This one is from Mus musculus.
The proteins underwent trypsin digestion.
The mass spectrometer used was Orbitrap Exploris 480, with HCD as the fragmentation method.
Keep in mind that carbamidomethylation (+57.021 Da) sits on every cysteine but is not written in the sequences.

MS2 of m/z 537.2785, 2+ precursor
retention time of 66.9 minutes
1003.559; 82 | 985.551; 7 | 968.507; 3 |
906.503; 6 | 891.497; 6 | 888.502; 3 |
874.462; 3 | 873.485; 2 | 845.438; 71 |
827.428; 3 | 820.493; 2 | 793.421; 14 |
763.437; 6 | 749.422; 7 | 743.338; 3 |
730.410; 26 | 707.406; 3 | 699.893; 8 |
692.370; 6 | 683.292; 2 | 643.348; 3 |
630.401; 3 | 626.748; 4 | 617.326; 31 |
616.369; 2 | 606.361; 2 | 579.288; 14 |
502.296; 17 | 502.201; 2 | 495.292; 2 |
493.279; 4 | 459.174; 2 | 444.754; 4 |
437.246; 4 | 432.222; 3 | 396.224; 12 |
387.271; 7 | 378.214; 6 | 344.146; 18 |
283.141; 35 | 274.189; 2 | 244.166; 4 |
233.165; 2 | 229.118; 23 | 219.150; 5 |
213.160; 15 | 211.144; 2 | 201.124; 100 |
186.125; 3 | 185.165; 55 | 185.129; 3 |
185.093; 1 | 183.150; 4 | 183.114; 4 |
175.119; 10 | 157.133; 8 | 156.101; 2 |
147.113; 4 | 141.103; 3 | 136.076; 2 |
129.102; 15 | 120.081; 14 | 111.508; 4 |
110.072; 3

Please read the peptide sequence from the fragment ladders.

Precursor: m/z 537.2785; charge: 2+; neutral mass: 1072.542 Da.

Take water plus a proton (19.018) as the start and read the y series from the C-terminus:
y1 175.119: +156.101 = R
y2 274.189: +99.070 = V
y3 387.271: +113.082 = L/I
y4 502.296: +115.025 = D
y5 617.326: +115.030 = D
y6 730.410: +113.084 = L/I
y7 845.438: +115.028 = D
From the end of the y ladder to the whole peptide (MH+): 228.11 = a gap that could be D + L/I, or E + V, or M + P

b series from the N-terminal end, starting value H+ (1.007):
b2 229.118: +228.111 = a gap that could be D + L/I, or E + V, or M + P
b3 344.146: +115.028 = D

Together the steps give (228.111 Da)DLDDLVR, with each open stretch written as its mass. L stands for leucine or isoleucine, which have the same mass.

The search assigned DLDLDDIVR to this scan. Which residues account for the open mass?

228.111 Da is DL, whose residues add up to 228.111.
Its calculated mass is 1072.540 Da, and the precursor gives 1072.542.

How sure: 99%
Explained peaks:
m/z 175.119: y1
m/z 185.165: IV-CO internal
m/z 201.124: a2
m/z 213.160: IV internal
m/z 229.118: b2
m/z 274.189: y2
m/z 344.146: b3
m/z 387.271: y3
m/z 459.174: DLDD internal
m/z 502.296: y4
m/z 617.326: y5
m/z 730.410: y6
m/z 827.428: y7-H2O
m/z 845.438: y7